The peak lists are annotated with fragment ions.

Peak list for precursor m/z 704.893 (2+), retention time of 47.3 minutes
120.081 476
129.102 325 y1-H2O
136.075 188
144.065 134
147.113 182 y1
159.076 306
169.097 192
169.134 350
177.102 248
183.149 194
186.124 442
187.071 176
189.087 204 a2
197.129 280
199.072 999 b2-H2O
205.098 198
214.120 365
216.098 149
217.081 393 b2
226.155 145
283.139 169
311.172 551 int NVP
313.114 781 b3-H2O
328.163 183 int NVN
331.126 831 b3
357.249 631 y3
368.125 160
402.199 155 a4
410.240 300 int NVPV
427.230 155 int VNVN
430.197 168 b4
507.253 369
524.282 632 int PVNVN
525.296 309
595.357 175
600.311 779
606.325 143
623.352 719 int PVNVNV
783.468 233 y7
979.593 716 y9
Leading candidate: DTNVPVNVNVPIK
Assignment confidence: 99%
Next best: none found
Modified residues: none
Elemental formula: C62H105N17O20
Calculated monoisotopic mass: 1407.7722 Da
Explained intensity: 58%
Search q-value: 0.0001
Precursor neutral mass: 1407.771 Da
Peptide ends: one end was not made by the enzyme
Order taken from the database: D1-T2, P5-V6, N7-V10, P11-I12

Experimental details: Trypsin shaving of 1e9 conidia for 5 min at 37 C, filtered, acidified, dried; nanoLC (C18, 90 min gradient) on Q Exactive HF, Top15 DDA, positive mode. Protein digestion was performed with trypsin. Instrument of acquisition: Q Exactive HF.